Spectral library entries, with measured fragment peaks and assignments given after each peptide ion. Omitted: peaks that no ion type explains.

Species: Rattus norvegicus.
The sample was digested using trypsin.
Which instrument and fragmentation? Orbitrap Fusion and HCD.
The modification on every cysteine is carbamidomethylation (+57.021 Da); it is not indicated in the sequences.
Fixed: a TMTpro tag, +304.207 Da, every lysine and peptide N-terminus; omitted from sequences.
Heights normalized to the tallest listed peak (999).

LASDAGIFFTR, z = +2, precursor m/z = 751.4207
120.081   230 Imm-F
158.093   72 y1-NH3
175.119   230 y1
221.129   36 internal FT-CO
249.124   42 internal FT
259.140   93 y2-NH3
267.149   34 internal FF-CO
295.144   36 internal FF
305.215   247 cleaved tag
389.219   33 internal AGIF
390.304   173 a1
406.209   76 y3-NH3
418.299   261 b1
423.235   61 y3
489.336   78 b2
553.278   48 y4-NH3
570.304   71 y4
576.368   30 b3
691.396   187 b4
740.410   46 y6
762.431   49 b5
793.435   47 y7-H2O
811.447   999 y7
819.454   216 b6
904.543   41 a7
926.473   37 y8
932.537   130 b7
1013.505   68 y9
1079.602   27 b8
1084.542   105 y10
Probability correct: 99%